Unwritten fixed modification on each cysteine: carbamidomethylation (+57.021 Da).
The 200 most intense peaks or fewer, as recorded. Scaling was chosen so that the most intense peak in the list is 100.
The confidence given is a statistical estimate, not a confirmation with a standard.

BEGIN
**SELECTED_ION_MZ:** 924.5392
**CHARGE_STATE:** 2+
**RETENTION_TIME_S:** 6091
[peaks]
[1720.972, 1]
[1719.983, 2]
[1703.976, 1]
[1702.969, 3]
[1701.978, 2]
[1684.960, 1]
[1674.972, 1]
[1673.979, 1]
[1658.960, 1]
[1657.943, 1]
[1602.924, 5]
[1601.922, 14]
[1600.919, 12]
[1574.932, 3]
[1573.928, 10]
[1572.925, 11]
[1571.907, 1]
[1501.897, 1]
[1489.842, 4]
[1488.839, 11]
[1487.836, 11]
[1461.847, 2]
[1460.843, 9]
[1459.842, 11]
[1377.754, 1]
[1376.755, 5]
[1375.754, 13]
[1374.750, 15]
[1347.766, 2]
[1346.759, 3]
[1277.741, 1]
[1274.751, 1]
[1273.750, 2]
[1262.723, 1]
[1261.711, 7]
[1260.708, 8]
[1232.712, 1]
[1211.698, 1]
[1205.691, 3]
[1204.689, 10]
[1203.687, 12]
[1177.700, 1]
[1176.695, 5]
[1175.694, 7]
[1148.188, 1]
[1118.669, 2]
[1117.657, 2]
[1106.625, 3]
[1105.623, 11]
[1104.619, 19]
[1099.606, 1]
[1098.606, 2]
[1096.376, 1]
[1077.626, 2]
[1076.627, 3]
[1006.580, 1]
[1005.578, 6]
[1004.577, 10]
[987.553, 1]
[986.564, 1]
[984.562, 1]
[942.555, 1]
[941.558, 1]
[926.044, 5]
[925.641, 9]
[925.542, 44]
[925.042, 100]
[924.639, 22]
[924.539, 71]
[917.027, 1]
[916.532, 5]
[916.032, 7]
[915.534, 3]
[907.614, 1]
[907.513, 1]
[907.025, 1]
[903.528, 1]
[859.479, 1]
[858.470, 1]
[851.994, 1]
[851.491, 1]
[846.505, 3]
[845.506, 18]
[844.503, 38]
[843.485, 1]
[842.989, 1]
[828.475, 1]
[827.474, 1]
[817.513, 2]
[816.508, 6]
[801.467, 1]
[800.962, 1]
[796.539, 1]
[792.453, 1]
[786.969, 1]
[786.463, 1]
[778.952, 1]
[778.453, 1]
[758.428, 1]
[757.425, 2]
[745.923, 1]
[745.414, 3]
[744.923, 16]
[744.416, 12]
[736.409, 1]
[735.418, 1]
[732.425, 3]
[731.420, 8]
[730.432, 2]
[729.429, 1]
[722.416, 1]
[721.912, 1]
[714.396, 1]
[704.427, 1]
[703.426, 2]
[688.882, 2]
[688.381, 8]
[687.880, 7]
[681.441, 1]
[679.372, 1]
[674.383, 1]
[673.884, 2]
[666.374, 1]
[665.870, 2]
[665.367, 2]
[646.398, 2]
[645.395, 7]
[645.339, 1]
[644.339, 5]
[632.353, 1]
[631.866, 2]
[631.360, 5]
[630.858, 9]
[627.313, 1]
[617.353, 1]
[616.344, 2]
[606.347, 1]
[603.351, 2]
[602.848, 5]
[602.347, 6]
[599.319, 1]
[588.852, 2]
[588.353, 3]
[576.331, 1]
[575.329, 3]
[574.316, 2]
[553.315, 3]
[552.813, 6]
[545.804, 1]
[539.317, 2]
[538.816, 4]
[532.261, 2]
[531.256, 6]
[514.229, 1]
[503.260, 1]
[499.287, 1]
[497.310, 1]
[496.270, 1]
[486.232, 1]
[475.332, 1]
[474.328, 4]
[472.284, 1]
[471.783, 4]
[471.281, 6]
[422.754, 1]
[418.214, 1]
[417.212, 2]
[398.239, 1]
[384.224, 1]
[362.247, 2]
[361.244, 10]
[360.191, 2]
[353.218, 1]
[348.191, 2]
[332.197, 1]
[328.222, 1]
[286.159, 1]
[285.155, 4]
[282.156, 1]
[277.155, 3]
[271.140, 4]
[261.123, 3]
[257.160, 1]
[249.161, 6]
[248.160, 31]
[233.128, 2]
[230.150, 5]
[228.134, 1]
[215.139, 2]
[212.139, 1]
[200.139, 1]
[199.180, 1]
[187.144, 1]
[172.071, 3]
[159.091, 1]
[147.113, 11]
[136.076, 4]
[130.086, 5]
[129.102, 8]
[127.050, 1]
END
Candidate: YLAARGVLPYVGNLITK
Confidence: confident, 99%
Calculated monoisotopic mass: 1847.0669 Da
Mass error: -1.7 ppm
Intensity explained: 89%
Backbone bonds with an ion: 14 of 16
Observed mass: 1847.064 Da
Peptide ends: one end was not made by the enzyme
Residues the ladder does not order: Y1-L2, A4-R5
Assigned peaks: 147.113 [y1+] | 248.160 [y2+] | 361.244 [y3+] | 474.328 [y4+] | 645.395 [y6+] | 1004.577 [y9+] | 1117.657 [y10+] | 1273.750 [y12+] | 786.463 [y15++] | 277.155 [b2+] | 348.191 [b3+] | 575.329 [b5+] | 632.353 [b6+] | 731.420 [b7+] | 844.503 [b8+] | 422.754 [b8++] | 941.558 [b9+] | 471.281 [b9++] | 1104.619 [b10+] | 552.813 [b10++] | 1203.687 [b11+] | 602.347 [b11++] | 1260.708 [b12+] | 630.858 [b12++] | 1374.750 [b13+] | 687.880 [b13++] | 1487.836 [b14+] | 744.416 [b14++] | 1600.919 [b15+] | 800.962 [b15++] | 1701.978 [b16+] | 851.491 [b16++] | 129.102 [y1-H2O+] | 130.086 [y1-NH3+] | 230.150 [y2-H2O+] | 986.564 [y9-H2O+] | 987.553 [y9-NH3+] | 714.396 [b7-NH3+] | 827.474 [b8-NH3+] | 679.372 [b13-NH3++] | 735.418 [b14-H2O++] | 792.453 [b15-NH3++] | 703.426 [a7+] | 816.508 [a8+] | 1076.627 [a10+] | 1175.694 [a11+] | 1232.712 [a12+] | 1346.759 [a13+] | 1459.842 [a14+] | 1572.925 [a15+] | 1673.979 [a16+] | 915.534 [precursor-H2O++] | 916.032 [precursor-NH3++] | 924.539 [precursor++] | 172.071 [int GN] | 187.144 [int IT-CO] | 200.139 [int NL-CO] | 215.139 [int IT] | 228.134 [int NL] | 233.128 [int PY-CO] | 261.123 [int PY] | 271.140 [int VGN] | 285.155 [int GNL] | 328.222 [int LIT] | 360.191 [int PYV] | 384.224 [int VGNL] | 398.239 [int GNLI] | 417.212 [int PYVG] | 531.256 [int PYVGN] | 644.339 [int PYVGNL] | 136.076 [imm. Y] | 249.161 [y2+ iso1] | 286.159 [int GNL iso1] | 362.247 [y3+ iso1] | 418.214 [int PYVG iso1] | 471.783 [b9++ iso1] | 472.284 [b9++ iso2] | 475.332 [y4+ iso1] | 532.261 [int PYVGN iso1] | 553.315 [b10++ iso1] | 576.331 [b5+ iso1] | 602.848 [b11++ iso1] | 603.351 [b11++ iso2] | 631.360 [b12++ iso1] | 631.866 [b12++ iso2] | 645.339 [int PYVGNL iso1] | 646.398 [y6+ iso1] | 688.381 [b13++ iso1] | 688.882 [b13++ iso2] | 704.427 [a7+ iso1] | 732.425 [b7+ iso1] | 744.923 [b14++ iso1] | 786.969 [y15++ iso1] | 801.467 [b15++ iso1] | 817.513 [a8+ iso1] | 845.506 [b8+ iso1] | 846.505 [b8+ iso2] | 851.994 [b16++ iso1] | 916.532 [precursor-NH3++ iso1] | 917.027 [precursor-NH3++ iso2] | 925.042 [precursor++ iso1] | 925.542 [precursor++ iso2] | 926.044 [precursor++ iso3] | 942.555 [b9+ iso1] | 1005.578 [y9+ iso1] | 1006.580 [y9+ iso2] | 1077.626 [a10+ iso1] | 1105.623 [b10+ iso1] | 1106.625 [b10+ iso2] | 1118.669 [y10+ iso1] | 1176.695 [a11+ iso1] | 1177.700 [a11+ iso2] | 1204.689 [b11+ iso1] | 1205.691 [b11+ iso2] | 1261.711 [b12+ iso1] | 1262.723 [b12+ iso2] | 1274.751 [y12+ iso1] | 1347.766 [a13+ iso1] | 1375.754 [b13+ iso1] | 1376.755 [b13+ iso2] | 1377.754 [b13+ iso3] | 1460.843 [a14+ iso1] | 1461.847 [a14+ iso2] | 1488.839 [b14+ iso1] | 1489.842 [b14+ iso2] | 1573.928 [a15+ iso1] | 1574.932 [a15+ iso2] | 1601.922 [b15+ iso1] | 1602.924 [b15+ iso2] | 1674.972 [a16+ iso1] | 1702.969 [b16+ iso1] | 1703.976 [b16+ iso2]

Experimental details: Protease: trypsin. Acquisition details: instrument Orbitrap Exploris 480, fragmentation HCD.